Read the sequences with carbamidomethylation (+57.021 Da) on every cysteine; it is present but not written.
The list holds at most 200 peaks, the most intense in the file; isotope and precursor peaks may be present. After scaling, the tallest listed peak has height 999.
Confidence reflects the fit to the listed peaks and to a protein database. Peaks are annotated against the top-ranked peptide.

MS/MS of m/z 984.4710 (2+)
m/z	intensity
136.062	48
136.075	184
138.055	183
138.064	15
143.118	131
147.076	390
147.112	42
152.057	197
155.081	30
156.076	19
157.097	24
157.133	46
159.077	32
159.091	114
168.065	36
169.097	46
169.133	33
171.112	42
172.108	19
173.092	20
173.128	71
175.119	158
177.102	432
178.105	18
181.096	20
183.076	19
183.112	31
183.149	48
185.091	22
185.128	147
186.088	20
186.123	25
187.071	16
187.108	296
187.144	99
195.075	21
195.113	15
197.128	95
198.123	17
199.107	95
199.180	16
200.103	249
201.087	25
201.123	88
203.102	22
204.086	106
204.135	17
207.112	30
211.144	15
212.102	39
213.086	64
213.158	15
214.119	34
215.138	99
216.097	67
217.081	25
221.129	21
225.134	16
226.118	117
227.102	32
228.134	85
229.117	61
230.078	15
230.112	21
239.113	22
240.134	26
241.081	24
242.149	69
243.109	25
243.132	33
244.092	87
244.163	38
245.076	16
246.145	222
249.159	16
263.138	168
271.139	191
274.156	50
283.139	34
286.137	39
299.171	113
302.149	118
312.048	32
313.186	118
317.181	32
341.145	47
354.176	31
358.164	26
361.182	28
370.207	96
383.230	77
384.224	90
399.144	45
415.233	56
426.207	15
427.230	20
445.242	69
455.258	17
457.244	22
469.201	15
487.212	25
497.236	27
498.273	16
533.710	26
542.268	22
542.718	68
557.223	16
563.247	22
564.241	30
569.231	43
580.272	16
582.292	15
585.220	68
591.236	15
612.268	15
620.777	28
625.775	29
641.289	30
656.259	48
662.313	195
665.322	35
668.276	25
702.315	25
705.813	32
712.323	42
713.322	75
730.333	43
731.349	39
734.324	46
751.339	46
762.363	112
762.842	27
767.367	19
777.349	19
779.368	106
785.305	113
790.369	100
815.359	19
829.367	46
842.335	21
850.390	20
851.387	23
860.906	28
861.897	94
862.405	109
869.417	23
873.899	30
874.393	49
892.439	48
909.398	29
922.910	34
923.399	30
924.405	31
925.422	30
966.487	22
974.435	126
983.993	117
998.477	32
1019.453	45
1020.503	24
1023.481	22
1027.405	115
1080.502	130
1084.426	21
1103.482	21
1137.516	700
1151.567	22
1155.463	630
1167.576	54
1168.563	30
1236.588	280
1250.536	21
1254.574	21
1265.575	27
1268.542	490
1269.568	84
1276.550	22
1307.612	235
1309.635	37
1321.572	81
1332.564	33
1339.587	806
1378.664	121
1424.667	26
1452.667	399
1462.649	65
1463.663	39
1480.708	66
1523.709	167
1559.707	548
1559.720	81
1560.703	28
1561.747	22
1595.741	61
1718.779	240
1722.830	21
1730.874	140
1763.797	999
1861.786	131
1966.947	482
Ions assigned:
mz,ion
1339.59,b13
1155.46,b11
1268.54,b12
1452.67,b14
147.08,y1
246.15,y2
271.14,AQA internal
1523.71,b15
313.19,LAQ internal
1027.41,b9
159.09,imm W
299.17,y3-H2O
785.31,b6
762.36,b15^2+
862.41,b17^2+ isotope
370.21,QGAL internal
861.90,b17^2+
384.22,ALAQ internal
244.09,EGG internal
228.13,y2-H2O
1321.57,b13-H2O
445.24,y4
242.15,GAL internal
585.22,b4
542.72,b10^2+
229.12,y2-NH3
656.26,b5
399.14,b3
569.23,b11-H2O^2+
317.18,y3
625.78,b12-H2O^2+
1424.67,a14
533.71,b10-H2O^2+
243.11,GGQ internal
1250.54,b12-H2O
1084.43,b10
842.34,b7
427.23,y4-H2O
Putative peptide: CTHWAEGGQGALALAQAVQ (prob. 99%)
Chemical formula: C84H130N26O27S; Theoretical neutral mass: 1966.9319 Da; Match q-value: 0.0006; From protein: C-1-tetrahydrofolate synthase, cytoplasmic (Mthfd1, Q922D8); Precursor neutral mass: 1966.927 Da; Cleavage: one end was not made by the enzyme

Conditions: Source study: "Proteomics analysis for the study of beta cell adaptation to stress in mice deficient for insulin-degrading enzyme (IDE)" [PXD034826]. The sample was obtained from Mus musculus. Sample details: strain: NOD; material: pancreatic islets. The sample was digested using trypsin. Note that the instrument was timsTOF. Fragment m/z values are singly charged equivalents where a charge could be assigned, and as recorded otherwise.